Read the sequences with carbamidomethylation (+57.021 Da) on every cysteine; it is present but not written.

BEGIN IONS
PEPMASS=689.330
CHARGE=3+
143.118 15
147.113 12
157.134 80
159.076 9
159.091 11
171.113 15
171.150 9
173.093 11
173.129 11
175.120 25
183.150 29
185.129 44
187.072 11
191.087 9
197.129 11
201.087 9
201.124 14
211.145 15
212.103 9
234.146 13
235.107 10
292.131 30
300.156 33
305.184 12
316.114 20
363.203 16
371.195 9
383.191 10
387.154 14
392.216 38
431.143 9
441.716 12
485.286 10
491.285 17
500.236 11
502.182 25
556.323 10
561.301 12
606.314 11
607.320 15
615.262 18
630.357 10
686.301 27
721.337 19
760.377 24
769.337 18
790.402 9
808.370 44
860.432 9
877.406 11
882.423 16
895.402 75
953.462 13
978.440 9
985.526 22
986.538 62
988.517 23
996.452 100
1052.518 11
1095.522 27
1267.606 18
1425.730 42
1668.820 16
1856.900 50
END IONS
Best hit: ALDAEDAITAVTSSDDVSASK - 0.99
Intensity explained: 58% | Protein match: Phosphoglycolate phosphatase (gph1, A0ABY3YVZ8) | Species: Streptomyces rimosus | Neutral mass: 2064.968 Da | Order not shown by the fragments: A1-L2, T9-A10
What each peak is: internal-AV-CO 143.118; y1 147.113; a2 157.134; internal-SA 159.076; internal-AV 171.113; internal-TA 173.093; internal-VT-CO 173.129; b2 185.129; internal-DA 187.072; internal-AE 201.087; internal-VT 201.124; y2 234.146; b3 300.156; y3 305.184; internal-DAE 316.114; b4 371.195; internal-AEDA 387.154; y4 392.216; internal-DAED 431.143; y5 491.285; b5 500.236; y6 606.314; b6 615.262; b7 686.301; y7 721.337; y8 808.370; b9-H2O 882.423; y9 895.402; b10-H2O 953.462; y10-H2O 978.440; y10 996.452; y11 1095.522; y13 1267.606

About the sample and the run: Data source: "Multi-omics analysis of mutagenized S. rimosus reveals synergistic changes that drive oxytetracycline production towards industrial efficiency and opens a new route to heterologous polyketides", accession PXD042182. Sample from Streptomyces rimosus subsp. rimosus. Conditions of this sample: material: cells. Protein digestion was performed with trypsin. The spectra were recorded on Q Exactive HF. Fragment m/z values are singly charged equivalents where a charge could be assigned, and as recorded otherwise.